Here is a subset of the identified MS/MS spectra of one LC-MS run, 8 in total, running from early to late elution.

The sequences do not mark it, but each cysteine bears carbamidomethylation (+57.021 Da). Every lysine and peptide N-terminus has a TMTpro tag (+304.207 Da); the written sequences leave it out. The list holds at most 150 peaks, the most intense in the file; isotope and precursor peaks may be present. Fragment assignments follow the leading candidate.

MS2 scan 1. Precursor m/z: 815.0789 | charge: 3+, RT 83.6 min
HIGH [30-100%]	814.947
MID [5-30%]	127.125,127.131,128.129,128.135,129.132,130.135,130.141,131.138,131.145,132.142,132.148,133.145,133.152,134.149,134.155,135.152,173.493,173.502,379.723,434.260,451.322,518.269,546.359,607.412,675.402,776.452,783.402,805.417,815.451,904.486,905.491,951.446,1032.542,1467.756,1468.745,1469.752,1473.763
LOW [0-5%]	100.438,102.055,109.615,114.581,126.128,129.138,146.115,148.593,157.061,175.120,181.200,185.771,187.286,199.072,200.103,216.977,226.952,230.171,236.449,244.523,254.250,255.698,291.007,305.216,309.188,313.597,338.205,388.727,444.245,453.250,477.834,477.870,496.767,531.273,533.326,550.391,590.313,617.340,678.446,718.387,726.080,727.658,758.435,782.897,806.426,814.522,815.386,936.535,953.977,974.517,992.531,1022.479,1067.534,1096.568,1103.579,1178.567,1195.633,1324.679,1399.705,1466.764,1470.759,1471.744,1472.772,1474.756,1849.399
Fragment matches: 175.120 (y1 +R) | 518.269 (y5) | 617.340 (y6 +V) | 718.387 (y7 +T) | 805.417 (y8 +S) | 904.486 (y9 +V) | 1032.542 (y10 +Q) | 1103.579 (y11 +A) | 546.359 (b3 +GAL) | 675.402 (b4 +E) | 776.452 (b5 +T) | 992.531 (b7 +ES) | 758.435 (b5-H2O) | 974.517 (b7-H2O) | 102.055 (immonium E) | 305.216 (cleaved tag) | 126.128 (reporter) | 127.125 (reporter) | 127.131 (reporter) | 128.129 (reporter) | 128.135 (reporter) | 129.132 (reporter) | 129.138 (reporter) | 130.135 (reporter) | 130.141 (reporter) | 131.138 (reporter) | 131.145 (reporter) | 132.142 (reporter) | 132.148 (reporter) | 133.145 (reporter) | 133.152 (reporter) | 134.149 (reporter) | 134.155 (reporter) | 135.152 (reporter) | 806.426 (y8 iso1) | 905.491 (y9 iso1)
Peptide call: GALETESSSSSAQVSTVGQASR - 99%
Molecular formula: C92[13C]7H168N28[15N]2O41
Precursor mass error: -0.4 ppm
From protein: Trinucleotide repeat-containing gene 6B protein (Tnrc6b, Q8BKI2)
Location: 360-381
Another precursor seems to contribute: EVCEEAGVK, charge 2, m/z 814.95; its peaks: 451.322 (y1) | 533.326 (b2) | 550.391 (y2) | 607.412 (y3) | 678.446 (y4) | 936.535 (y6) | 951.446 (b5) | 1022.479 (b6) | 1096.568 (y7) | 1178.567 (b8) | 1195.633 (y8)

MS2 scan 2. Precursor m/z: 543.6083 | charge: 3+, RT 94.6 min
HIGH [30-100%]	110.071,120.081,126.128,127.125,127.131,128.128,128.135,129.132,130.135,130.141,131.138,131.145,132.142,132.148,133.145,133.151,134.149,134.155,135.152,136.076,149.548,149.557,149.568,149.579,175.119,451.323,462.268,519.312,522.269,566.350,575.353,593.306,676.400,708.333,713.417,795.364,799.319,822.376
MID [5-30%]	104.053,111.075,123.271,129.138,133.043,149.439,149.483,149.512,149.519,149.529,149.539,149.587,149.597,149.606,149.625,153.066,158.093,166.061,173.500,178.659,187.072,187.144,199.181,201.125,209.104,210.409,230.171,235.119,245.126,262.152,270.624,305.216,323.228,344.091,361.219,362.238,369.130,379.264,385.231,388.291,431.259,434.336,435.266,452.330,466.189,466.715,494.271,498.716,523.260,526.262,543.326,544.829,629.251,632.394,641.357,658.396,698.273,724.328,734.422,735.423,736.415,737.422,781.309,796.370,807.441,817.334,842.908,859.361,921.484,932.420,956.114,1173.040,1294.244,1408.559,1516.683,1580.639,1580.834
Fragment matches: 175.119 (y1 +R) | 262.152 (y2 +S) | 361.219 (y3 +V) | 462.268 (y4 +T) | 575.353 (y5 +L) | 676.400 (y6 +T) | 807.441 (y7 +M) | 921.484 (y8 +N) | 362.238 (b1 +G) | 522.269 (b2 +C) | 593.306 (b3 +A) | 708.333 (b4 +D) | 822.376 (b5 +N) | 158.093 (y1-NH3) | 245.126 (y2-NH3) | 658.396 (y6-H2O) | 494.271 (a2) | 104.053 (immonium M) | 133.043 (immonium C(cam)) | 305.216 (cleaved tag) | 126.128 (reporter) | 127.125 (reporter) | 127.131 (reporter) | 128.128 (reporter) | 128.135 (reporter) | 129.132 (reporter) | 129.138 (reporter) | 130.135 (reporter) | 130.141 (reporter) | 131.138 (reporter) | 131.145 (reporter) | 132.142 (reporter) | 132.148 (reporter) | 133.145 (reporter) | 133.151 (reporter) | 134.149 (reporter) | 134.155 (reporter) | 135.152 (reporter)
Peptide call: GCADNMTLTVSR - 99%
Molecular formula: C59[13C]7H114N18[15N]2O23S2
Precursor mass error: +2.9 ppm
From protein: PDZ and LIM domain protein 1 (Pdlim1, O70400)
Location: 72-83

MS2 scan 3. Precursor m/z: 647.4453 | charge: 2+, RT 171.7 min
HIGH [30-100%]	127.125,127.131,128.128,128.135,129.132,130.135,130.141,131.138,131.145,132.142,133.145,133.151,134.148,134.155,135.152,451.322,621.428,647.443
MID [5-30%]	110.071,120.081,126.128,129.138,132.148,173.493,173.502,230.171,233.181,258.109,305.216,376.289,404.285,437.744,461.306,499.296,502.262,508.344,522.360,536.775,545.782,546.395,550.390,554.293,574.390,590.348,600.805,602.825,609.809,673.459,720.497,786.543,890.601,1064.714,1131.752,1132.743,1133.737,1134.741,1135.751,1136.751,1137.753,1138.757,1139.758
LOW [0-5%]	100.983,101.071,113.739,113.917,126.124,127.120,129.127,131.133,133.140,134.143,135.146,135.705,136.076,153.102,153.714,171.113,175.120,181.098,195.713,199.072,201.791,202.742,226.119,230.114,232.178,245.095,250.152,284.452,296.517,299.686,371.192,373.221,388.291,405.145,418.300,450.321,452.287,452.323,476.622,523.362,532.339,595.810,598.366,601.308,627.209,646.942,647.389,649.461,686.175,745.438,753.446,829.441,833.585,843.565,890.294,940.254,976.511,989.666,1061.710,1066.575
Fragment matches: 451.322 (y1 +K) | 508.344 (y2 +G) | 621.428 (y3 +I) | 720.497 (y4 +V) | 833.585 (y5 +L) | 890.601 (y6 +G) | 404.285 (b1 +V) | 461.306 (b2 +G) | 574.390 (b3 +L) | 673.459 (b4 +V) | 786.543 (b5 +I) | 843.565 (b6 +G) | 376.289 (a1) | 546.395 (a3) | 647.443 (p++) | 305.216 (cleaved tag) | 126.124 (reporter) | 126.128 (reporter) | 127.120 (reporter) | 127.125 (reporter) | 127.131 (reporter) | 128.128 (reporter) | 128.135 (reporter) | 129.127 (reporter) | 129.132 (reporter) | 129.138 (reporter) | 130.135 (reporter) | 130.141 (reporter) | 131.133 (reporter) | 131.138 (reporter) | 131.145 (reporter) | 132.142 (reporter) | 132.148 (reporter) | 133.140 (reporter) | 133.145 (reporter) | 133.151 (reporter) | 134.143 (reporter) | 134.148 (reporter) | 134.155 (reporter) | 135.146 (reporter) | 135.152 (reporter) | 452.323 (y1 iso1)
Peptide call: VGLVIGK - 99%
Molecular formula: C48[13C]14H110N10[15N]4O14
Precursor mass error: +6.4 ppm
From protein: Far upstream element (FUSE) binding protein 3 (Fubp3, Q3TIX6)
Location: 174-180

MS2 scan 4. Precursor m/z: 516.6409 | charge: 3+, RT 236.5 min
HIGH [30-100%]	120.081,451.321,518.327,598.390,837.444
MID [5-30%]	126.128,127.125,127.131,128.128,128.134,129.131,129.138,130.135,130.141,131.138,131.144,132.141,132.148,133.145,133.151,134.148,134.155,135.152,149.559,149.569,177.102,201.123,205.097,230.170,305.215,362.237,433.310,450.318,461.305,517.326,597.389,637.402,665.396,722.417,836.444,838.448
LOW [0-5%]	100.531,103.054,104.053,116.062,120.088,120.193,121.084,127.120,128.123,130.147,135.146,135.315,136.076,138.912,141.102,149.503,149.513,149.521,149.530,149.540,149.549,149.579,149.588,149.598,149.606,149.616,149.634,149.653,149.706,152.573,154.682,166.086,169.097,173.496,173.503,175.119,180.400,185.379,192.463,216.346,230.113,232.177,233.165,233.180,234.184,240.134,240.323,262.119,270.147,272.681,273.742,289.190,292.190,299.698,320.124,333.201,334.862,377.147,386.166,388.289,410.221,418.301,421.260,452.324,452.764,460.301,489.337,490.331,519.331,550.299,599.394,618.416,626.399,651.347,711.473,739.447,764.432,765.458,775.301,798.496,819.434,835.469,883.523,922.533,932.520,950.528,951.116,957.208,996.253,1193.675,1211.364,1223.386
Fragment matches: 451.321 (y1 +K) | 598.390 (y2 +F) | 299.698 (y2++) | 711.473 (y3 +I) | 883.523 (y5 +GD) | 362.237 (b1 +G) | 461.305 (b2 +V) | 518.327 (b3 +G) | 665.396 (b4 +F) | 722.417 (b5 +G) | 837.444 (b6 +D) | 950.528 (b7 +I) | 819.434 (b6-H2O) | 932.520 (b7-H2O) | 433.310 (a2) | 490.331 (a3) | 637.402 (a4) | 922.533 (a7) | 177.102 (internal GF-CO) | 205.097 (internal GF) | 262.119 (internal GFG) | 320.124 (internal FGD) | 377.147 (internal GFGD) | 120.081 (immonium F) | 305.215 (cleaved tag) | 126.128 (reporter) | 127.120 (reporter) | 127.125 (reporter) | 127.131 (reporter) | 128.123 (reporter) | 128.128 (reporter) | 128.134 (reporter) | 129.131 (reporter) | 129.138 (reporter) | 130.135 (reporter) | 130.141 (reporter) | 130.147 (reporter) | 131.138 (reporter) | 131.144 (reporter) | 132.141 (reporter) | 132.148 (reporter) | 133.145 (reporter) | 133.151 (reporter) | 134.148 (reporter) | 134.155 (reporter) | 135.146 (reporter) | 135.152 (reporter) | 121.084 (immonium F iso1) | 452.324 (y1 iso1) | 519.331 (b3 iso1) | 599.394 (y2 iso1) | 838.448 (b6 iso1)
Peptide call: GVGFGDIFK - 99%
Molecular formula: C61[13C]14H116N12[15N]4O18
Precursor mass error: +0.3 ppm
From protein: SH3 domain-containing kinase-binding protein 1 (Sh3kbp1, Q8R550)
Location: 256-264

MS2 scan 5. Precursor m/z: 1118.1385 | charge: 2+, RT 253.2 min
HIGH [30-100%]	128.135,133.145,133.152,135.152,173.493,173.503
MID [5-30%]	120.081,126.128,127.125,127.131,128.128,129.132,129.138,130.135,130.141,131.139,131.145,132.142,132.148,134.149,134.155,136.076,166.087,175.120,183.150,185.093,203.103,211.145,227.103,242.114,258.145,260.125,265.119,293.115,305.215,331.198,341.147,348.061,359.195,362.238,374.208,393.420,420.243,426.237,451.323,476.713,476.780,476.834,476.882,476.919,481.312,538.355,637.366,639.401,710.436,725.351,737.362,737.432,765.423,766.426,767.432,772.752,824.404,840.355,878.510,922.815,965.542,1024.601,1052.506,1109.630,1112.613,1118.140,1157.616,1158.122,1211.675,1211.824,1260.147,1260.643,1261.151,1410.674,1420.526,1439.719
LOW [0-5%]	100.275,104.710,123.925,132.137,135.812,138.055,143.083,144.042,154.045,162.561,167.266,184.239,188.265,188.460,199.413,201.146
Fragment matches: 451.323 (y1 +K) | 538.355 (y2 +S) | 639.401 (y3 +T) | 710.436 (y4 +A) | 1024.601 (y7 +NSI) | 362.238 (b1 +G) | 637.366 (b3 +FQ) | 765.423 (b4 +Q) | 878.510 (b5 +I) | 965.542 (b6 +S) | 1112.613 (b7 +F) | 1211.675 (b8 +V) | 481.312 (a2) | 737.432 (a4) | 1109.630 (p-NH3++) | 1118.140 (p++) | 242.114 (internal ATS-H2O) | 260.125 (internal ATS) | 120.081 (immonium F) | 305.215 (cleaved tag) | 126.128 (reporter) | 127.125 (reporter) | 127.131 (reporter) | 128.128 (reporter) | 128.135 (reporter) | 129.132 (reporter) | 129.138 (reporter) | 130.135 (reporter) | 130.141 (reporter) | 131.139 (reporter) | 131.145 (reporter) | 132.137 (reporter) | 132.142 (reporter) | 132.148 (reporter) | 133.145 (reporter) | 133.152 (reporter) | 134.149 (reporter) | 134.155 (reporter) | 135.152 (reporter) | 766.426 (b4 iso1)
Peptide call: GFQQISFVNSIATSK - 99%
Molecular formula: C89[13C]14H165N21[15N]4O29
Precursor mass error: +3.1 ppm
From protein: DNA topoisomerase 2-alpha (Top2a, Q01320)
Location: 306-320

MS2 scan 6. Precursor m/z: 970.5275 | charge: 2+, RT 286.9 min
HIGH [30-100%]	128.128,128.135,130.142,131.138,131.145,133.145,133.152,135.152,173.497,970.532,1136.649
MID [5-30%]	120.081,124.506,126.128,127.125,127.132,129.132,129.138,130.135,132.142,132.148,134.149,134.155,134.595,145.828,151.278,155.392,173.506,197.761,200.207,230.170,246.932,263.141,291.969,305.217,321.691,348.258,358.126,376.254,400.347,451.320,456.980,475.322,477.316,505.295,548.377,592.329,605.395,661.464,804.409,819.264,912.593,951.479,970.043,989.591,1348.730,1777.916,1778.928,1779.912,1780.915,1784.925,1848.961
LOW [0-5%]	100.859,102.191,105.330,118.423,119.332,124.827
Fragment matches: 989.591 (y8) | 1136.649 (y9 +F) | 1348.730 (y11 +PD) | 376.254 (b1 +A) | 505.295 (b2 +E) | 592.329 (b3 +S) | 804.409 (b5 +PD) | 951.479 (b6 +F) | 348.258 (a1) | 970.532 (p++) | 120.081 (immonium F) | 305.217 (cleaved tag) | 126.128 (reporter) | 127.125 (reporter) | 127.132 (reporter) | 128.128 (reporter) | 128.135 (reporter) | 129.132 (reporter) | 129.138 (reporter) | 130.135 (reporter) | 130.142 (reporter) | 131.138 (reporter) | 131.145 (reporter) | 132.142 (reporter) | 132.148 (reporter) | 133.145 (reporter) | 133.152 (reporter) | 134.149 (reporter) | 134.155 (reporter) | 135.152 (reporter)
Peptide call: AESPDFPYLNTLLR - 90%
Molecular formula: C83[13C]7H139N19[15N]2O26
Precursor mass error: +1.5 ppm
From protein: Exosome complex exonuclease RRP44 (Dis3, Q9CSH3)
Location: 728-741

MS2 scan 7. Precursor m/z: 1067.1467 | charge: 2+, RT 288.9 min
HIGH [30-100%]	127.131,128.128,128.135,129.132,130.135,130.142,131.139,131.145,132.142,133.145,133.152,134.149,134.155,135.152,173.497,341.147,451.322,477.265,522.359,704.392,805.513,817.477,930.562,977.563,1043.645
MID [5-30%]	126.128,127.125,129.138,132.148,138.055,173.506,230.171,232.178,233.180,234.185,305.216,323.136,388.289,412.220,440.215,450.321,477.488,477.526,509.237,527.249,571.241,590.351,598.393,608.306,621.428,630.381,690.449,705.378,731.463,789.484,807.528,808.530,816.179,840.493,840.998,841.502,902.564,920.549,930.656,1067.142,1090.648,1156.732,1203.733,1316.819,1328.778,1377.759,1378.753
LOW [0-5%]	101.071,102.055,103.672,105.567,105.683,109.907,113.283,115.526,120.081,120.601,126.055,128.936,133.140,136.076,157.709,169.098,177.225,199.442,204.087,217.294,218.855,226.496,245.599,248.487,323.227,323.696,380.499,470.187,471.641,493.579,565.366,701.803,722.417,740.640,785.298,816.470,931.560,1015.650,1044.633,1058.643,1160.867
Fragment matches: 451.322 (y1 +K) | 522.359 (y2 +A) | 621.428 (y3 +V) | 805.513 (y5 +PS) | 920.549 (y6 +D) | 977.563 (y7 +G) | 1090.648 (y8 +I) | 1203.733 (y9 +L) | 1316.819 (y10 +L) | 477.265 (b2 +GD) | 590.351 (b3 +I) | 704.392 (b4 +N) | 817.477 (b5 +I) | 930.562 (b6 +L) | 1043.645 (b7 +L) | 1156.732 (b8 +I) | 1328.778 (b10 +GD) | 690.449 (y4-H2O) | 789.484 (a5) | 902.564 (a6) | 1015.650 (a7) | 1058.643 (p-NH3++) | 1067.142 (p++) | 305.216 (cleaved tag) | 126.128 (reporter) | 127.125 (reporter) | 127.131 (reporter) | 128.128 (reporter) | 128.135 (reporter) | 129.132 (reporter) | 129.138 (reporter) | 130.135 (reporter) | 130.142 (reporter) | 131.139 (reporter) | 131.145 (reporter) | 132.142 (reporter) | 132.148 (reporter) | 133.140 (reporter) | 133.145 (reporter) | 133.152 (reporter) | 134.149 (reporter) | 134.155 (reporter) | 135.152 (reporter) | 931.560 (b6 iso1)
Peptide call: GDINILLIGDPSVAK - 99%
Molecular formula: C84[13C]14H167N19[15N]4O28
Precursor mass error: +4.1 ppm
From protein: DNA replication licensing factor MCM3 (Mcm3, P25206)
Location: 337-351

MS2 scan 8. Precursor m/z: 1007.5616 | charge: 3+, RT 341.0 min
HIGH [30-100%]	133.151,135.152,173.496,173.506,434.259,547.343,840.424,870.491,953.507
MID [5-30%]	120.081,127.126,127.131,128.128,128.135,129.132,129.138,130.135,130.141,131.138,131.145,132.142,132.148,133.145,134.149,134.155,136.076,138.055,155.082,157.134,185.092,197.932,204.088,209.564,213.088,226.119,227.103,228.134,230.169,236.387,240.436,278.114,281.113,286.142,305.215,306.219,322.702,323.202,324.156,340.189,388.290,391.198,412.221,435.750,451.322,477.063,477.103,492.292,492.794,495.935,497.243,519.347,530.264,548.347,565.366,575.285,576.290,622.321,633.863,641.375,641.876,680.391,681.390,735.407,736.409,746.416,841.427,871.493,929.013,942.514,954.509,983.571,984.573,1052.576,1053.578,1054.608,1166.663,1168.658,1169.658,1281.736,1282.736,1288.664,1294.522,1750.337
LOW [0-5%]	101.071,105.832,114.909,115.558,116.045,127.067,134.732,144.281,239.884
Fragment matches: 451.322 (y1 +K) | 565.366 (y2 +N) | 680.391 (y3 +D) | 840.424 (y4 +C) | 953.507 (y5 +L) | 1052.576 (y6 +V) | 434.259 (b1 +E) | 547.343 (b2 +I) | 870.491 (b5 +PPE) | 983.571 (b6 +L) | 1054.608 (b7 +A) | 1168.658 (b8 +N) | 1281.736 (b9 +L) | 519.347 (a2) | 185.092 (internal PS) | 227.103 (internal PE) | 228.134 (internal NL) | 278.114 (internal NY) | 324.156 (internal PPE) | 340.189 (internal PEL) | 391.198 (internal LNY) | 412.221 (internal NLPS) | 575.285 (internal PSLNY) | 622.321 (internal PPELAN) | 136.076 (immonium Y) | 305.215 (cleaved tag) | 127.126 (reporter) | 127.131 (reporter) | 128.128 (reporter) | 128.135 (reporter) | 129.132 (reporter) | 129.138 (reporter) | 130.135 (reporter) | 130.141 (reporter) | 131.138 (reporter) | 131.145 (reporter) | 132.142 (reporter) | 132.148 (reporter) | 133.145 (reporter) | 133.151 (reporter) | 134.149 (reporter) | 134.155 (reporter) | 135.152 (reporter) | 306.219 (cleaved tag iso1) | 548.347 (b2 iso1) | 576.290 (internal PSLNY iso1) | 681.390 (y3 iso1) | 841.427 (y4 iso1) | 871.493 (b5 iso1) | 954.509 (y5 iso1) | 984.573 (b6 iso1) | 1053.578 (y6 iso1) | 1169.658 (b8 iso1) | 1282.736 (b9 iso1)
Peptide call: EIPPELANLPSLNYLVLCDNK - 99%
Molecular formula: C124[13C]14H224N28[15N]4O40S
Precursor mass error: +2.7 ppm
From protein: Leucine-rich repeat-containing protein 58 (Lrrc58, Q3UGP9)
Location: 175-195

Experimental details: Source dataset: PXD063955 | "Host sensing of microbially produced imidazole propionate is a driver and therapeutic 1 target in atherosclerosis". Taxonomy: Mus musculus. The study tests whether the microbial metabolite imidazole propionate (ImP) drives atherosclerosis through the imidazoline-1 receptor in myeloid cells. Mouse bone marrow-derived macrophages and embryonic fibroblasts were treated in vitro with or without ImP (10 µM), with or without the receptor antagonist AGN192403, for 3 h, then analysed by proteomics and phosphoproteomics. Digestion protease: trypsin. Setup: Orbitrap Fusion, HCD.